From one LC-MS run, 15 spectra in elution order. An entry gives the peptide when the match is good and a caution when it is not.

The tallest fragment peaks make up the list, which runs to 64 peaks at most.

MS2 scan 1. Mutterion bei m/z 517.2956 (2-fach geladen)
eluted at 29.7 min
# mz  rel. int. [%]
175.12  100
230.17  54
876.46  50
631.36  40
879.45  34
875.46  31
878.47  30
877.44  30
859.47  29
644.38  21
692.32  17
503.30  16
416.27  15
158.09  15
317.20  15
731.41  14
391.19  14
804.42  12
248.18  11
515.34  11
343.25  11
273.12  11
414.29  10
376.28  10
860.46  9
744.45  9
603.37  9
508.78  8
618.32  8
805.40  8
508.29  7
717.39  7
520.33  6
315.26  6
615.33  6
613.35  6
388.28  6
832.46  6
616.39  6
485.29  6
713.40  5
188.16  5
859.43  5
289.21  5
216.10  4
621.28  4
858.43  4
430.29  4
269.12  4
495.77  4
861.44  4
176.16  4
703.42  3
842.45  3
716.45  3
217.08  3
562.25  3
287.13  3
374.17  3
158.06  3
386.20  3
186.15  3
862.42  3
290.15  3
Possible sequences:
* [TMT6plex]-SVSQIDR | 85%
What each peak is: y1-17 (158.09), y1 (175.12), cleaved tag (230.17), y2-17 (273.12), a1 (289.21), y2 (290.15), b1 (317.20), y3-17 (386.20), a2 (388.28), b2 (416.27), b3-18 (485.29), b3 (503.30), precursor-18^2+ (508.29), precursor-17^2+ (508.78), a4 (603.37), b4-18 (613.35), y5 (618.32), b4 (631.36), a5 (716.45), y6 (717.39), b5 (744.45), b6-17 (842.45), b6 (859.47)

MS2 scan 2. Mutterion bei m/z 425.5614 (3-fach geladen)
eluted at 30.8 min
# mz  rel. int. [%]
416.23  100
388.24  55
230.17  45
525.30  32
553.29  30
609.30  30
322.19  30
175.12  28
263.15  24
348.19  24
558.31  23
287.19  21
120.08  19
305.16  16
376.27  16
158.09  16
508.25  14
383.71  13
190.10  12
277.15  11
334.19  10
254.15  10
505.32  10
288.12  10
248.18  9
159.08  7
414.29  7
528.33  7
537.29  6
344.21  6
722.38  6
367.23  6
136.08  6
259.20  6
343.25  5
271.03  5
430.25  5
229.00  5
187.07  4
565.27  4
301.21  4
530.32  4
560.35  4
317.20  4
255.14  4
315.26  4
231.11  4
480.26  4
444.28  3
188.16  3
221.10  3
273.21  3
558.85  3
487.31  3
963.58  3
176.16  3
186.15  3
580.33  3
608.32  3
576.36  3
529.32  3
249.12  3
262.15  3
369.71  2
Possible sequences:
* [TMT6plex]-GEHLTGEFR | 95%
What each peak is: F immonium (120.08), y1-17 (158.09), int TG (159.08), y1 (175.12), int GE (187.07), cleaved tag (230.17), a1 (259.20), b3^2+ (277.15), b1 (287.19), int TGE (288.12), y2-17 (305.16), y2 (322.19), a2 (388.24), b2 (416.23), y4 (508.25), a3 (525.30), b3 (553.29), y5 (609.30), y6 (722.38)

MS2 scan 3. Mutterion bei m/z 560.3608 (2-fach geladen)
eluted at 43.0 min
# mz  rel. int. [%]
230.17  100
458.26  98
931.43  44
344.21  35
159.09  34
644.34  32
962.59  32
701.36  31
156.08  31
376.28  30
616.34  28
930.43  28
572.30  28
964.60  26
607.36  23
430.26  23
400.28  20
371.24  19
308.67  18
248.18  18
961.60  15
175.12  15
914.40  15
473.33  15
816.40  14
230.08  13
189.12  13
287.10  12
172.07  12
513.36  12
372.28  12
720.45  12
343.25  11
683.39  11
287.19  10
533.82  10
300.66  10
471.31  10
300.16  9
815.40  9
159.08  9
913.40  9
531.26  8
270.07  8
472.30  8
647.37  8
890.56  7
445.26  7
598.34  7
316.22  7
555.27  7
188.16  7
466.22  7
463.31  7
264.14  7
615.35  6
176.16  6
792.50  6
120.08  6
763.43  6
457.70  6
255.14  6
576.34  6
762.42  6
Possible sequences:
* [TMT6plex]-GLIGSSK[TMT6plex] | 50%
What each peak is: cleaved tag (230.17), b1 (287.19), a2 (372.28), y1 (376.28), b2 (400.28), y2 (463.31), b3 (513.36), y4 (607.36), y5 (720.45)

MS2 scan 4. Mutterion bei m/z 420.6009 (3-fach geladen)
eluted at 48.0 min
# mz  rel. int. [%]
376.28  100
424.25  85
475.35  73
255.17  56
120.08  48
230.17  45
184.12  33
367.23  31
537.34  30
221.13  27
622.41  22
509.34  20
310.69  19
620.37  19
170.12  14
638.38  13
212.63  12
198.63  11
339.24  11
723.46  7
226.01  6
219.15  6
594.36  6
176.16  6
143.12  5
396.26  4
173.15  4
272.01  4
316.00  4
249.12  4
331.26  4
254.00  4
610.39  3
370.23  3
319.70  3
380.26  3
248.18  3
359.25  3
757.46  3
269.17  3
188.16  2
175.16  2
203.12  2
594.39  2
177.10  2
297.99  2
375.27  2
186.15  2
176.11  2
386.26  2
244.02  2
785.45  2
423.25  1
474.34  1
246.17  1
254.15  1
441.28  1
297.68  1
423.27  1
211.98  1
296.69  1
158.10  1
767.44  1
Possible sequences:
* [TMT6plex]-HGITFVK[TMT6plex] | 99%
What each peak is: F immonium (120.08), b1^2+ (184.12), b2^2+ (212.63), int TF-28 (221.13), cleaved tag (230.17), int TF (249.12), b3^2+ (269.17), b4-18^2+ (310.69), b4^2+ (319.70), a1 (339.24), y1-17 (359.25), b1 (367.23), y1 (376.28), a2 (396.26), b2 (424.25), y2 (475.35), a3 (509.34), b3 (537.34), a4 (610.39), b4-18 (620.37), y3 (622.41), b4 (638.38), y4 (723.46), a5 (757.46), b5-18 (767.44), b5 (785.45)

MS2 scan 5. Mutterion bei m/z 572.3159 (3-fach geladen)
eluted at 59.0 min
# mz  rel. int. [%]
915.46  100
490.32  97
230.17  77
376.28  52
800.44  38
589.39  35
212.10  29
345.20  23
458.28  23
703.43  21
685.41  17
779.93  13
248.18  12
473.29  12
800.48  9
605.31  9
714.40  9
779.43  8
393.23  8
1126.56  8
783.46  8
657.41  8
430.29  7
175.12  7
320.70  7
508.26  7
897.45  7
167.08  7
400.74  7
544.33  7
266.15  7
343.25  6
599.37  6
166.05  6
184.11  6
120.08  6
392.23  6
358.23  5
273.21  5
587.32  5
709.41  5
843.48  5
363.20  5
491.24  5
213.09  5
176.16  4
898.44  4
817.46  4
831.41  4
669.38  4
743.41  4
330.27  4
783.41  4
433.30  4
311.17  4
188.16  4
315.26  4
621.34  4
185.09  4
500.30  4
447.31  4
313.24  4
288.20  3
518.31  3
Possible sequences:
* [TMT6plex]-DLNLDDPNVNK[TMT6plex] | 98%
What each peak is: int PN-28 (184.11), int DP-28 (185.09), int PN (212.10), int DP (213.09), cleaved tag (230.17), int PNV (311.17), b1 (345.20), y1 (376.28), y5-17^2+ (392.23), y5^2+ (400.74), a2 (430.29), b2 (458.28), y2-17 (473.29), y2 (490.32), a3 (544.33), y3 (589.39), a4 (657.41), b4 (685.41), y4 (703.43), b5-17 (783.41), y5-17 (783.46), b5 (800.44), y5 (800.48), b6-18 (897.45), b6-17 (898.44), b6 (915.46), b8 (1126.56)

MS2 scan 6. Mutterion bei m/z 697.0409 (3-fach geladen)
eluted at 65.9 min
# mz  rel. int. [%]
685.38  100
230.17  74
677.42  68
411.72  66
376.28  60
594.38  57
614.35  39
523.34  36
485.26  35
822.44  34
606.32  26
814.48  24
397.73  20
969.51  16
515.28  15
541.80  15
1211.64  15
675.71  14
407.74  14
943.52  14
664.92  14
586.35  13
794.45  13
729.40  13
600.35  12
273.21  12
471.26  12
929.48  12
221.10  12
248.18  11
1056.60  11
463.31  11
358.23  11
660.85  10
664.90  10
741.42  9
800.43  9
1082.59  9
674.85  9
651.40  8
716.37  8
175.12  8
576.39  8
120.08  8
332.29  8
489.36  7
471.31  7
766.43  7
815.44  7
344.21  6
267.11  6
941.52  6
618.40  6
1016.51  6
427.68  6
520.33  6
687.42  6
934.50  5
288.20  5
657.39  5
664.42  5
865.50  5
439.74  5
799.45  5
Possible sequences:
* [TMT6plex]-NNGVAHFLEHM[Oxidation]AFK[TMT6plex] | 99%
What each peak is: F immonium (120.08), cleaved tag (230.17), int EH (267.11), b1 (344.21), y1 (376.28), y5-64^2+ (407.74), b6^2+ (411.72), y5^2+ (439.74), b7^2+ (485.26), b3 (515.28), y2 (523.34), b8^2+ (541.80), a4 (586.35), y3 (594.38), b9^2+ (606.32), b4 (614.35), a5 (657.39), b10^2+ (674.85), precursor-64^3+ (675.71), y4-64 (677.42), b5 (685.38), y4 (741.42), a6 (794.45), y5-64 (814.48), b6 (822.44), a7 (941.52), y6-64 (943.52), b7 (969.51), y7-64 (1056.60), b8 (1082.59), b9 (1211.64)

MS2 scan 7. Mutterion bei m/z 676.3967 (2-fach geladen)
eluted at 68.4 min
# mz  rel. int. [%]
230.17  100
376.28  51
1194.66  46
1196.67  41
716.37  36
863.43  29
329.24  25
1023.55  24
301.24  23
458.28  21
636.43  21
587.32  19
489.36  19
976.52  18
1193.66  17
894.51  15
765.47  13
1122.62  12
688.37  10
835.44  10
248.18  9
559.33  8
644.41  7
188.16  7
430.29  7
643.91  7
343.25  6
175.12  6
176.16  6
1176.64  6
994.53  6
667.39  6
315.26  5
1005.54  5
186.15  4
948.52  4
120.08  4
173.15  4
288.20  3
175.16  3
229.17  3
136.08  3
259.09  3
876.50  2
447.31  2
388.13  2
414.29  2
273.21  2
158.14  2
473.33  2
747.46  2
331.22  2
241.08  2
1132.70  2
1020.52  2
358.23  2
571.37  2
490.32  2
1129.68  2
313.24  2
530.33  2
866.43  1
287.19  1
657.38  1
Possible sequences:
* [TMT6plex]-VEEEFLK[TMT6plex] | 95%
What each peak is: F immonium (120.08), cleaved tag (230.17), int EE-18 (241.08), int EE (259.09), a1 (301.24), b1 (329.24), y1 (376.28), int EEE (388.13), a2 (430.29), b2 (458.28), y2 (489.36), a3 (559.33), b3 (587.32), y3 (636.43), precursor-18^2+ (667.39), a4 (688.37), b4 (716.37), y4-18 (747.46), y4 (765.47), a5 (835.44), b5 (863.43), y5-18 (876.50), y5 (894.51), a6 (948.52), b6 (976.52), y6-18 (1005.54), y6 (1023.55)

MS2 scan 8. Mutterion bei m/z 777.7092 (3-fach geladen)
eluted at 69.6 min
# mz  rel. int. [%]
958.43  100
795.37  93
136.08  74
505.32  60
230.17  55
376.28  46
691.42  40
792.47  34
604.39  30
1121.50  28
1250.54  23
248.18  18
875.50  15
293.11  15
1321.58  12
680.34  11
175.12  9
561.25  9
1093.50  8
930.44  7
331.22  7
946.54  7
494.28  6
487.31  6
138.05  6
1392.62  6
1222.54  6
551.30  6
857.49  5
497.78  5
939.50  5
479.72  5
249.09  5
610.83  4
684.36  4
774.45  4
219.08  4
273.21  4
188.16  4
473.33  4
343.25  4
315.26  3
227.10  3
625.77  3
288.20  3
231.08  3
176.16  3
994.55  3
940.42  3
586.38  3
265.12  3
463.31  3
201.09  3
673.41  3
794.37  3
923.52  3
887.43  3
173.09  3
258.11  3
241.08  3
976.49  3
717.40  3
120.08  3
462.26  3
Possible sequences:
* [TMT6plex]-TYGEDYYEAAM[Oxidation]TSVEK[TMT6plex] | 99%
What each peak is: Y immonium (136.08), int EA-28 (173.09), int EA (201.09), int AM[Oxidation] (219.08), cleaved tag (230.17), int M[Oxidation]T-18 (231.08), int M[Oxidation]T (249.09), int YE-28 (265.12), int YE (293.11), b1 (331.22), y1 (376.28), y2-18 (487.31), b2 (494.28), y2 (505.32), b3 (551.30), y3-18 (586.38), y3 (604.39), y4-18 (673.41), b4 (680.34), y4 (691.42), y5-18 (774.45), y5 (792.47), b5 (795.37), y6-64 (875.50), a6 (930.44), y6 (939.50), b6-18 (940.42), y7-64 (946.54), b6 (958.43), a7 (1093.50), b7 (1121.50), a8 (1222.54), b8 (1250.54), b9 (1321.58), b10 (1392.62)

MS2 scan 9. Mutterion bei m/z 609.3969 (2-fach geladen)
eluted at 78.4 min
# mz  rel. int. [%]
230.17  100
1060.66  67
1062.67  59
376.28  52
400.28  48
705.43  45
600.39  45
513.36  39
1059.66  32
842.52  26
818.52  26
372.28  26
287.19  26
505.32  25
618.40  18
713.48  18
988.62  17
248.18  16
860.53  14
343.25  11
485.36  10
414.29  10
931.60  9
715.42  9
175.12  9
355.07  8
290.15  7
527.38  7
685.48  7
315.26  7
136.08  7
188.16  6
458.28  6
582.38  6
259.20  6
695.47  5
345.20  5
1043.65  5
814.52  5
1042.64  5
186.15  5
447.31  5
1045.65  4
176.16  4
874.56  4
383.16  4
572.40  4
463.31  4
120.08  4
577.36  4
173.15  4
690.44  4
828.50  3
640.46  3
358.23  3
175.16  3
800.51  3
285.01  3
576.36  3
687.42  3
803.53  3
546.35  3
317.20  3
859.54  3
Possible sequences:
* [TMT6plex]-GLLSLEK[TMT6plex] | 55%
What each peak is: cleaved tag (230.17), a1 (259.20), b1 (287.19), a2 (372.28), y1 (376.28), b2 (400.28), a3 (485.36), y2 (505.32), b3 (513.36), a4 (572.40), b4-18 (582.38), b4 (600.39), y3 (618.40), a5 (685.48), y4-18 (687.42), b5-18 (695.47), y4 (705.43), b5 (713.48), y5-18 (800.51), a6 (814.52), y5 (818.52), b6 (842.52), y6 (931.60)

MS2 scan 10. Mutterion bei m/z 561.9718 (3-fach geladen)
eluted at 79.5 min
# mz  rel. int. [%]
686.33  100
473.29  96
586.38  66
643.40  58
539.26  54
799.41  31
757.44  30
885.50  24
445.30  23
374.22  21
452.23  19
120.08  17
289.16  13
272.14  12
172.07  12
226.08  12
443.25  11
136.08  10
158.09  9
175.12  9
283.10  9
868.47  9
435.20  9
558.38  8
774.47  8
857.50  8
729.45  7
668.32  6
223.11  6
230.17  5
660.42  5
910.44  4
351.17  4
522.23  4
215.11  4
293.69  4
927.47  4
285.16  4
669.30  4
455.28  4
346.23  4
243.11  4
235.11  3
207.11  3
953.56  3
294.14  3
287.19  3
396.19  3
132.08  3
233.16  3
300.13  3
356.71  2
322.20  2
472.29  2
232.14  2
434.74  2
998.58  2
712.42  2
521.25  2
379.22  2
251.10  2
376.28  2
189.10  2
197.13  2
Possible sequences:
* [TMT6plex]-GSVLGNQLFSYGGR | 99%
What each peak is: F immonium (120.08), Y immonium (136.08), y1-17 (158.09), int GN (172.07), y1 (175.12), int FS-28 (207.11), y2-17 (215.11), int SY-28 (223.11), cleaved tag (230.17), y2 (232.14), int FS (235.11), int NQ (243.11), int SY (251.10), y3-17 (272.14), int LGN (285.16), b1 (287.19), y3 (289.16), int GNQ (300.13), a2 (346.23), b2 (374.22), y4-17 (435.20), a3 (445.30), y4 (452.23), b3-18 (455.28), b3 (473.29), y5-18 (521.25), y5-17 (522.23), y5 (539.26), a4 (558.38), b4 (586.38), b5 (643.40), y6-18 (668.32), y6-17 (669.30), y6 (686.33), a6 (729.45), b6 (757.44), y7 (799.41), a7 (857.50), b7-17 (868.47), b7 (885.50), y8-17 (910.44), y8 (927.47), b8 (998.58)

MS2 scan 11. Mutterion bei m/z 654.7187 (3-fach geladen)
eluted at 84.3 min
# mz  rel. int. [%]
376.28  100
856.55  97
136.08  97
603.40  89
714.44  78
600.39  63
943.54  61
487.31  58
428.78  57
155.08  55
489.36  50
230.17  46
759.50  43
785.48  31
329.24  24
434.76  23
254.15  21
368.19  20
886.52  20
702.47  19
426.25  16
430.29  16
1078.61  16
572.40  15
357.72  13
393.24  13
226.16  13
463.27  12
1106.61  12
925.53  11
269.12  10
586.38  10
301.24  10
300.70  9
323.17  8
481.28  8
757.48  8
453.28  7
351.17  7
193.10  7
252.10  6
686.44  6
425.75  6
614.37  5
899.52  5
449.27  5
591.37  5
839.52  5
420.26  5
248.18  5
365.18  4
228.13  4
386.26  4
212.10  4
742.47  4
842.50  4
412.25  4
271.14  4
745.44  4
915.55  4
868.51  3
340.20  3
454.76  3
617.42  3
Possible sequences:
* [TMT6plex]-VTGLNATGYPGVNLK[TMT6plex] | 99%
What each peak is: Y immonium (136.08), int PG (155.08), int LN (228.13), cleaved tag (230.17), int PGV (254.15), int GVN (271.14), a1 (301.24), b1 (329.24), int PGVN (368.19), y1 (376.28), y6-17^2+ (420.26), y6^2+ (428.78), b2 (430.29), int PGVNL (481.28), b3 (487.31), y2 (489.36), a4 (572.40), y3-17 (586.38), b4 (600.39), y3 (603.40), a5 (686.44), y4 (702.47), b5 (714.44), y5-17 (742.47), a6 (757.48), y5 (759.50), b6 (785.48), y6-17 (839.52), y6 (856.55), b7-18 (868.51), b7 (886.52), a8 (915.55), b8-18 (925.53), b8 (943.54), a9 (1078.61), b9 (1106.61)

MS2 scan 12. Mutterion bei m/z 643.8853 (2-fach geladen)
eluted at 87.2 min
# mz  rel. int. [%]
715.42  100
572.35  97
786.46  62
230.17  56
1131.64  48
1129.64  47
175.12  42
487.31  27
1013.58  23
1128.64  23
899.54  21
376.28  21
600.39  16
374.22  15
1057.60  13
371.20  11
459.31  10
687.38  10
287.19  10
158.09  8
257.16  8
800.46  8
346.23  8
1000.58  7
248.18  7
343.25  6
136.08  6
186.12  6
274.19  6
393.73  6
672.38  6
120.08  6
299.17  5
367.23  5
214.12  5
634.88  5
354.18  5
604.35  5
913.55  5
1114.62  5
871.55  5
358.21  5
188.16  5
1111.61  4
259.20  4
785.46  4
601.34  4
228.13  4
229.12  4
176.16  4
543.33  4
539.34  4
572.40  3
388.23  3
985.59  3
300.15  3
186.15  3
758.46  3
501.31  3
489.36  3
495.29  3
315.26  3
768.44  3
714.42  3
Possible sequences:
* [TMT6plex]-ELGSVALNVR | 85%
What each peak is: y1-17 (158.09), y1 (175.12), int NV-28 (186.12), int NV (214.12), int LN (228.13), cleaved tag (230.17), y2-17 (257.16), y2 (274.19), int ALN (299.17), y3-17 (371.20), y3 (388.23), y4 (501.31), y5 (572.35), precursor-18^2+ (634.88), b5 (715.42), a6 (758.46), b6-18 (768.44), b6 (786.46), a7 (871.55), b7 (899.54), a8 (985.59), b8 (1013.58)

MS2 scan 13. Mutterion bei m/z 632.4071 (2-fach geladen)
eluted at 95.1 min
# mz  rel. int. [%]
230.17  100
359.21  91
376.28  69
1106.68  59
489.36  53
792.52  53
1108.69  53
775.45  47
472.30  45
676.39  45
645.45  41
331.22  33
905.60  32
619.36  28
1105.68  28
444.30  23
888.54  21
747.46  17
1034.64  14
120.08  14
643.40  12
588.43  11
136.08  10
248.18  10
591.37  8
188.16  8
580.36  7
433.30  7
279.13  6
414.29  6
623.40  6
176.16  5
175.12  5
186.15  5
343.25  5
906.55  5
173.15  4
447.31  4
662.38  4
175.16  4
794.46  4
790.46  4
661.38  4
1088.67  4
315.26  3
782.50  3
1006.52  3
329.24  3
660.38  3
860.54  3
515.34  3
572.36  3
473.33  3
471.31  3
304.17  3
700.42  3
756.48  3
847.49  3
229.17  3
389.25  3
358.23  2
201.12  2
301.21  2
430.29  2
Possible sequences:
* [TMT6plex]-EIFGVLK[TMT6plex] | 90%
What each peak is: F immonium (120.08), cleaved tag (230.17), int FGV (304.17), a1 (331.22), b1 (359.21), y1 (376.28), a2 (444.30), b2 (472.30), y2 (489.36), y3 (588.43), a3 (591.37), b3 (619.36), precursor-18^2+ (623.40), y4 (645.45), b4 (676.39), a5 (747.46), b5 (775.45), y5 (792.52), a6 (860.54), b6 (888.54), y6 (905.60)

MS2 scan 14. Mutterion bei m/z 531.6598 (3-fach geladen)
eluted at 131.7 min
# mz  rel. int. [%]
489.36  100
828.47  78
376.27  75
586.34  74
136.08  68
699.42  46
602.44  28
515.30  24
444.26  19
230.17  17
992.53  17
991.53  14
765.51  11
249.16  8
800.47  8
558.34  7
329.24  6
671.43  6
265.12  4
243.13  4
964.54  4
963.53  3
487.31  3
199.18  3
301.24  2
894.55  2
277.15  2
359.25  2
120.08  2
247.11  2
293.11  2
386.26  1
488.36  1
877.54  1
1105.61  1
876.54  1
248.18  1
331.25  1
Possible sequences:
* [TMT6plex]-VDAALEYLLK[TMT6plex] | 99%
What each peak is: Y immonium (136.08), cleaved tag (230.17), int LE (243.13), int YL-28 (249.16), int EY-28 (265.12), int YL (277.15), int EY (293.11), a1 (301.24), b1 (329.24), y1-17 (359.25), y1 (376.27), b2 (444.26), a3 (487.31), y2 (489.36), b3 (515.30), a4 (558.34), b4 (586.34), y3 (602.44), a5 (671.43), b5 (699.42), y4 (765.51), a6 (800.47), b6 (828.47), y5-18 (876.54), y5-18 isotope (877.54), y5 (894.55), a7 (963.53), b7 (991.53), b7 isotope (992.53)

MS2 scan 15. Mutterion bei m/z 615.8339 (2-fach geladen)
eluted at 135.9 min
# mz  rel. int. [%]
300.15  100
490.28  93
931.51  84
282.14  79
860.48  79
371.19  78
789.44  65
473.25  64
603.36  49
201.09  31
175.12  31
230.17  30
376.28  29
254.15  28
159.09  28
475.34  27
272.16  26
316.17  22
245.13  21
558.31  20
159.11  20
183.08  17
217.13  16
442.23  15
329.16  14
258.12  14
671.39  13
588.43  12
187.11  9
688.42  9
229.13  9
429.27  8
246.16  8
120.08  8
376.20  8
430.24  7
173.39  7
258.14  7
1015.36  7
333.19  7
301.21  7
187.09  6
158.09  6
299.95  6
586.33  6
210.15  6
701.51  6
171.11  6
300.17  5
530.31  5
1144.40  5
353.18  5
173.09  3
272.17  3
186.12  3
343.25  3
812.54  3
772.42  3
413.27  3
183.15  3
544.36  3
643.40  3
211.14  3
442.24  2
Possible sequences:
* [Acetyl]-ASVAAWLPFAR | 99%
What each peak is: F immonium (120.08), y1-17 (158.09), W immonium (159.09), int SV-28 (159.11), int VA (171.11), a2 (173.09), y1 (175.12), b2-18 (183.08), int LP-28 (183.15), int SV (187.11), b2 (201.09), int LP (211.14), int PF-28 (217.13), y2-17 (229.13), int PF (245.13), y2 (246.16), int AW (258.12), int SVA (258.14), a3 (272.16), int WL-28 (272.17), b3-18 (282.14), b3 (300.15), int WL (300.17), int PFA (316.17), int AAW (329.16), b4-18 (353.18), b4 (371.19), y3-17 (376.20), b5 (442.23), int AAWL (442.24), y4-17 (473.25), y4 (490.28), y5-17 (586.33), y5 (603.36), y6-17 (772.42), y6 (789.44), y7 (860.48), y8 (931.51)

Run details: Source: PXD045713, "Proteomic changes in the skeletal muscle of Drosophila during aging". Taxon: Drosophila melanogaster. Experimental condition: run type: fraction series; strain: w1118; material: thorax (skeletal muscle), male; mixed conditions: age 1 week and 8 weeks; fraction: 7. Proteins were digested with trypsin. Peptides were fragmented with HCD and the spectra were recorded on Orbitrap Fusion.